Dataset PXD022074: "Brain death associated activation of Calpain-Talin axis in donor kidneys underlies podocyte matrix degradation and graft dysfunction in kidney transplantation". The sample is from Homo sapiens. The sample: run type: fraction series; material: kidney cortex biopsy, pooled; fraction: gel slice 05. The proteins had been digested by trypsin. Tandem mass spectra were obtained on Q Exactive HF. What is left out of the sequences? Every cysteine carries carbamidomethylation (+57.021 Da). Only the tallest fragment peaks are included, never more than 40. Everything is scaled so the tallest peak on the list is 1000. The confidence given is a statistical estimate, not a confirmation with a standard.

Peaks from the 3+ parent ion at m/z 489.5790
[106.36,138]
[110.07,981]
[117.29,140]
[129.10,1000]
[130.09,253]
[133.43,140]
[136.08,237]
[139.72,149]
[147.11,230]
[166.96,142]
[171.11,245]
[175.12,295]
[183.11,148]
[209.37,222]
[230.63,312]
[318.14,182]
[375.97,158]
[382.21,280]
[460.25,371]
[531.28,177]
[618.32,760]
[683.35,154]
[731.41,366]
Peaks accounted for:
* 110.07 = imm. H
* 618.32 = y6
* 460.25 = y4
* 731.41 = y7
* 230.63 = y4(2+)
* 175.12 = y1
* 171.11 = a2
* 531.28 = y5
* 683.35 = y13(2+)
Candidates:
- TPEEAHALSAPTSR 90%
Mods: none
Elemental formula: C61H99N19O23
Precursor error: -0.6 ppm
From protein: Multidrug and toxin extrusion protein 2 (SLC47A2, Q86VL8)
Location: 555-568
Organism: Homo sapiens
Neutral mass: 1465.715 Da